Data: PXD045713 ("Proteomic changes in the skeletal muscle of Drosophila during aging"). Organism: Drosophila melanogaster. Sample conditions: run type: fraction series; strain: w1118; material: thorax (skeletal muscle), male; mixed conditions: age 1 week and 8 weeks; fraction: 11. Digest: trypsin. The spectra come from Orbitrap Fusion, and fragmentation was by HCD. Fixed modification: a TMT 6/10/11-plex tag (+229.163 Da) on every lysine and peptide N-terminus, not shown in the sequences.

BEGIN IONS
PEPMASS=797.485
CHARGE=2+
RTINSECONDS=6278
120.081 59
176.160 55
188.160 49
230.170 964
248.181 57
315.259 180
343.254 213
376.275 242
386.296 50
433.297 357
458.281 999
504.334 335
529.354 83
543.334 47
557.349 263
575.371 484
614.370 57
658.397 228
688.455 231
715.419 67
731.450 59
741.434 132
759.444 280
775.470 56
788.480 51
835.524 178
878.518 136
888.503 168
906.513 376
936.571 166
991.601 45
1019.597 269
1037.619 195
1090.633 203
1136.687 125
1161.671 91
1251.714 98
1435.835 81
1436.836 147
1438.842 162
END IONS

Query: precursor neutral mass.
That works out to 1592.955 Da: (m/z − 1.00728) × 2.

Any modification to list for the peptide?
None.

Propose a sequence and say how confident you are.
LDVTTFIAAGK
Conf.: 0.99
Not ruled out: none close

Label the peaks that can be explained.
120.081 Imm-F; 230.170 cleaved tag; 315.259 a1; 343.254 b1; 376.275 y1; 433.297 y2; 458.281 b2; 504.334 y3; 529.354 a3; 557.349 b3; 575.371 y4; 658.397 b4; 688.455 y5; 731.450 a5; 741.434 b5-H2O; 759.444 b5; 788.480 parent-H2O^2+; 835.524 y6; 878.518 a6; 888.503 b6-H2O; 906.513 b6; 936.571 y7; 991.601 a7; 1019.597 b7; 1037.619 y8; 1090.633 b8; 1136.687 y9; 1161.671 b9; 1251.714 y10

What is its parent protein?
Cystathionine beta-synthase (Cbs, Q9VRD9), residues 498 to 508.